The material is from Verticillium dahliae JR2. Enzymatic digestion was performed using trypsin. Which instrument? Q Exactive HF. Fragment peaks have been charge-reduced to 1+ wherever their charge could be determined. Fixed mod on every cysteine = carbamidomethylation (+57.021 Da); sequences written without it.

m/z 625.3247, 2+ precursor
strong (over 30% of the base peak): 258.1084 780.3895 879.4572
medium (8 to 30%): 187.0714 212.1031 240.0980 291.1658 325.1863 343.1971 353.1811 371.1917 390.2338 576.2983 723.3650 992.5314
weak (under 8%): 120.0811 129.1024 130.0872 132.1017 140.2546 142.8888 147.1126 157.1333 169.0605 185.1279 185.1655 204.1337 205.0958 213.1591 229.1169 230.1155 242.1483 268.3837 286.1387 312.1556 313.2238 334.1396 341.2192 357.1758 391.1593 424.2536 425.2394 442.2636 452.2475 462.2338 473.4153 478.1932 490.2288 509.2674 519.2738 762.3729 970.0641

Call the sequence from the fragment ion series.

From precursor m/z 625.3247 and charge 2+, the neutral mass comes to 1248.635 Da.

y ladder, read from the C-terminal end, beginning with water plus a proton (19.018):
y1 147.1126: +128.0948 = K
y2 204.1337: +57.0211 = G
y3 291.1658: +87.0321 = S
y4 390.2338: +99.0680 = V
y5 519.2738: +129.0400 = E
y6 576.2983: +57.0245 = G
y7 723.3650: +147.0667 = F
y8 780.3895: +57.0245 = G
y9 879.4572: +99.0677 = V
y10 992.5314: +113.0742 = L/I
From the final y ion to the full peptide (MH+): 257.11 = maybe A + W, or E + Q; order not shown

b-ion ladder, read starting at the N-terminus, from a single proton (1.007):
b(n) 187.0714: +186.0641 = maybe W, or A + D, or E + G; order not shown
b(n) 258.1084: +71.0370 = A
b(n) 371.1917: +113.0833 = L/I

From these steps alone: [186.0641]ALVGFGEVSGK. I and L are not distinguished.

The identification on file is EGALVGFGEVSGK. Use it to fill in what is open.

The gap of 186.0641 is EG, calculated 186.064.
Calculated mass 1248.635 Da; observed 1248.635 Da.

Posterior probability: 99%
Assignments: {"immonium F": 120.08, "y1-H2O": 129.10, "y1-NH3": 130.09, "y1": 147.11, "internal-AL-CO": 157.13, "b2-H2O": 169.06, "internal-AL": 185.13, "internal-LV-CO": 185.17, "b2": 187.07, "y2": 204.13, "internal-GF": 205.10, "internal-LV": 213.16, "internal-EV": 229.12, "a3": 230.12, "b3-H2O": 240.10, "internal-GAL": 242.15, "b3": 258.11, "internal-GEV": 286.14, "y3": 291.17, "internal-FGE": 334.14, "internal-GALV": 341.22, "a4": 343.20, "b4-H2O": 353.18, "b4": 371.19, "y4": 390.23, "internal-GFGE": 391.16, "b5-H2O": 452.25, "b6-H2O": 509.27, "y5": 519.27, "y6": 576.30, "y7": 723.37, "y8-H2O": 762.37, "y8": 780.39, "y9": 879.46, "y10": 992.53}